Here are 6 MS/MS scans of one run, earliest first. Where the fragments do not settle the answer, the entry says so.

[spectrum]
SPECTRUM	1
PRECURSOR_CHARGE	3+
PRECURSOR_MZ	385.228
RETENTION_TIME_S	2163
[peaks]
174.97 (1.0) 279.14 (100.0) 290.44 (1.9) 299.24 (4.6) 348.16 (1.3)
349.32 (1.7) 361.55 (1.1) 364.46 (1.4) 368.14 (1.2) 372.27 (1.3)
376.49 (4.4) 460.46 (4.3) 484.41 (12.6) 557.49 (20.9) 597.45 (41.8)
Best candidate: KELLLPGNNR (0.99)
Monoisotopic mass: 1152.6615 Da
Interpreted peaks: 279.14 = y(5)²⁺; 299.24 = b(5)²⁺; 376.49 = b(7)²⁺; 460.46 = y(4); 484.41 = b(4); 557.49 = y(5); 597.45 = b(5)

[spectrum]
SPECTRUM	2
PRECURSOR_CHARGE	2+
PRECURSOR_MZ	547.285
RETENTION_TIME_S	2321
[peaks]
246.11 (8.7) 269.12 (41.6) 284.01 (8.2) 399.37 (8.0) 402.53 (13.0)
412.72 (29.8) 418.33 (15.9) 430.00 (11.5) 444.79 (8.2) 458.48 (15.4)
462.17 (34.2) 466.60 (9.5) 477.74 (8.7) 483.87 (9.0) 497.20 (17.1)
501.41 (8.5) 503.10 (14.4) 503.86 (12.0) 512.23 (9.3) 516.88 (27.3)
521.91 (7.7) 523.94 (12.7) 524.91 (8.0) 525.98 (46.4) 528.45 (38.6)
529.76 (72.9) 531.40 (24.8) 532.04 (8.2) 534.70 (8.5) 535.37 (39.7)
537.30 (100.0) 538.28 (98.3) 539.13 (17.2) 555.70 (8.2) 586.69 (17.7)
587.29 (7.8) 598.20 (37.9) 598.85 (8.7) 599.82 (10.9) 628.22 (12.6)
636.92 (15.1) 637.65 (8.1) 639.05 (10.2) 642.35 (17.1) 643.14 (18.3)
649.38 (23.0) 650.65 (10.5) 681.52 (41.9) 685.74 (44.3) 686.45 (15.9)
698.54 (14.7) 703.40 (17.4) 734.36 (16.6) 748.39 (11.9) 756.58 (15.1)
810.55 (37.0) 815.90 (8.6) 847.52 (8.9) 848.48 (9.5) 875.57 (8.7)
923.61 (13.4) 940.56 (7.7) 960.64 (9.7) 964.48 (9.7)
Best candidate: GLIEGSAQYR (0.65)
Interpreted peaks: 462.17 = y(8)²⁺; 537.30 = y(4); 681.52 = y(6); 756.58 = b(8); 810.55 = y(7); 923.61 = y(8)

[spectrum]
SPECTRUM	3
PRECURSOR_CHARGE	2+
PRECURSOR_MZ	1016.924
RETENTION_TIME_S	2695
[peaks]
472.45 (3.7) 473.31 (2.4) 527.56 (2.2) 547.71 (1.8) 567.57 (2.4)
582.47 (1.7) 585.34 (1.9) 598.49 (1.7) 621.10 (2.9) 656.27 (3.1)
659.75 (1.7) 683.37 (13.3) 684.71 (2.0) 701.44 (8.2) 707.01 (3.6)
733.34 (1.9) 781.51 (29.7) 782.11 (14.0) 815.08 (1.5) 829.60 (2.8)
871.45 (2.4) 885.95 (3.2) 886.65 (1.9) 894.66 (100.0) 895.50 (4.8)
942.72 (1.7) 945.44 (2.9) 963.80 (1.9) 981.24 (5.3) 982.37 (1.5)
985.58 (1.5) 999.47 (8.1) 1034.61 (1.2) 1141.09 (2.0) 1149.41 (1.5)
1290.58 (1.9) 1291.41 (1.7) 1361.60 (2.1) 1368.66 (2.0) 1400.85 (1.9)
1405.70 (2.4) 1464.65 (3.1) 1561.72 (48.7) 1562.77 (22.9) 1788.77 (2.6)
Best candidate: GDPDSEADSIDSDQEDPLK (0.60)
Interpreted peaks: 781.51 = y(14)²⁺; 1361.60 = y(12); 1561.72 = y(14) or b(15)

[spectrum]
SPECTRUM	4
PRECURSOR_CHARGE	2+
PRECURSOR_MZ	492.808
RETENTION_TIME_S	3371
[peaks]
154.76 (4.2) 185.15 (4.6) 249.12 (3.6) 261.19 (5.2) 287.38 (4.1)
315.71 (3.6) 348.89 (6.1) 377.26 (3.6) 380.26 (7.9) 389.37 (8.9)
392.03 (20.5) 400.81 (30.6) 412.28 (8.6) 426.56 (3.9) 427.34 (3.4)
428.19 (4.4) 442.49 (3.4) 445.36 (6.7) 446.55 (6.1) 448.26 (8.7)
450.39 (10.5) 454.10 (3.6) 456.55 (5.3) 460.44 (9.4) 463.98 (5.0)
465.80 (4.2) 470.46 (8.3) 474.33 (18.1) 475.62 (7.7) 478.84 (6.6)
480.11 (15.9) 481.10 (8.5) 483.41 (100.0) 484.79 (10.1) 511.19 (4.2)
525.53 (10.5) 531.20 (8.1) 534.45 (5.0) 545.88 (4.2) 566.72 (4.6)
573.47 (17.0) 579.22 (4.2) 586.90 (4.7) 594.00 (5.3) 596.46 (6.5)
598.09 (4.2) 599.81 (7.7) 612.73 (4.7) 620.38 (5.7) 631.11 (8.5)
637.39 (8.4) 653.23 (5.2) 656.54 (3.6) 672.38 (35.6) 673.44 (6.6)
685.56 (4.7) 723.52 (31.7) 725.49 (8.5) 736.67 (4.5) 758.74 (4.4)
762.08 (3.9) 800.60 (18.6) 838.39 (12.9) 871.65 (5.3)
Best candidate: IAKVETVPK (0.95)
Monoisotopic mass: 983.6015 Da
Interpreted peaks: 185.15 = b(2); 400.81 = y(7)²⁺; 412.28 = b(4); 483.41 = parent-H2O²⁺; 573.47 = y(5); 672.38 = y(6); 673.44 = y(6) M+1; 723.52 = b(7)-H2O; 800.60 = y(7); 838.39 = b(8); 871.65 = y(8)

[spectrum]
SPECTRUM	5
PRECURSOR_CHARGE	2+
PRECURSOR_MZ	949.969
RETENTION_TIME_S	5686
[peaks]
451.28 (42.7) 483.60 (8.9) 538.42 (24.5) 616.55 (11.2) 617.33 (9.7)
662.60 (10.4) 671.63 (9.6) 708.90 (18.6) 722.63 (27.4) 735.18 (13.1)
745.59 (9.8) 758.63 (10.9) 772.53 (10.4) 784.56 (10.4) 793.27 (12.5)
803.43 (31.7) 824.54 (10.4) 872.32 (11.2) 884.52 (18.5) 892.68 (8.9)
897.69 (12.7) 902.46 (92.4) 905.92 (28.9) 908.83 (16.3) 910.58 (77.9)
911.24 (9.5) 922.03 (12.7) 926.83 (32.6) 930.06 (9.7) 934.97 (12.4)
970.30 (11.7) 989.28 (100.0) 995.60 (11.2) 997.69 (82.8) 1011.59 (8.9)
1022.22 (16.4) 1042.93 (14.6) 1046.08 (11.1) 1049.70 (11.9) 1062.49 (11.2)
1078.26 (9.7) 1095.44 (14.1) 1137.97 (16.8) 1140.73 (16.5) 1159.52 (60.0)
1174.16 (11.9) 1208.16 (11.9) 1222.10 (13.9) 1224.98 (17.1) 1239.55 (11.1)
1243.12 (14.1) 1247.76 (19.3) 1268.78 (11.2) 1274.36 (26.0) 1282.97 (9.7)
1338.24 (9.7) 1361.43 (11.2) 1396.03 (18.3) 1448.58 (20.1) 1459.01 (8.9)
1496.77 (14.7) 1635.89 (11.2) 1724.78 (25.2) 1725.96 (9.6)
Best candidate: DVMSALWVSGLDSSYLR (0.99)
Monoisotopic mass: 1897.9244 Da
Interpreted peaks: 451.28 = y(3); 538.42 = y(4); 803.43 = b(7); 884.52 = b(8)-H2O; 892.68 = y(16)²⁺; 902.46 = b(8); 910.58 = y(8); 989.28 = b(9); 997.69 = y(9); 1159.52 = b(11); 1448.58 = b(14); 1724.78 = b(16); 1725.96 = b(16) M+1

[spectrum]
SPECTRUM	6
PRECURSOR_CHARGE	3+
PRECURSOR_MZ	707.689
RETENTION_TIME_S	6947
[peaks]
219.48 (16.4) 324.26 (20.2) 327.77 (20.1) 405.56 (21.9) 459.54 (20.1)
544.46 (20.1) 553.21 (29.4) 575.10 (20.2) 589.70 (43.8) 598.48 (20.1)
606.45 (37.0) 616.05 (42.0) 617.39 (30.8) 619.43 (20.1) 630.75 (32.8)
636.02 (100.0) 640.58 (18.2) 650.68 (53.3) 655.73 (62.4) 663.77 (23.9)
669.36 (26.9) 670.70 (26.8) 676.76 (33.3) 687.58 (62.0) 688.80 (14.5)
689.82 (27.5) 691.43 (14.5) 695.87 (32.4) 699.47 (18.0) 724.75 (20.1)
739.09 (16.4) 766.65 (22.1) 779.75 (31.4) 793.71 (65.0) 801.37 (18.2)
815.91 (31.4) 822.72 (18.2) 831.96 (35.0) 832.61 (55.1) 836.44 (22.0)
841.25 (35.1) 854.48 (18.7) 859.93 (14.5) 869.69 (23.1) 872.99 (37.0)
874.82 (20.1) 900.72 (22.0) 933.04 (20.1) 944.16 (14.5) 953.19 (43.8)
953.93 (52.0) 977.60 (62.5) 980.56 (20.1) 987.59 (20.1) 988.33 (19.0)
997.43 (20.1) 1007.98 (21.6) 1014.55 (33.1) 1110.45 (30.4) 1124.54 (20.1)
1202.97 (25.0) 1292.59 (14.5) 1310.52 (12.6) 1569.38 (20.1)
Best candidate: no confident match

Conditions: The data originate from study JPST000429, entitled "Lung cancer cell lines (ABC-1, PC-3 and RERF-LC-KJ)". Sample origin: Homo sapiens. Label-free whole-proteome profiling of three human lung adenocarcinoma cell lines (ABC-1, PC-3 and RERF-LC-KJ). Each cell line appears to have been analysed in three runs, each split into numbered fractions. Whole-cell proteome, label-free LC-MS/MS on an LTQ Orbitrap; samples apparently fractionated before analysis. Sample details: strain: PC-3; material: cells; health: lung adenocarcinoma. The proteins underwent trypsin digestion. The mass spectrometer used was LTQ Orbitrap, with CID as the fragmentation method. Fragment tolerance: 0.5 m/z.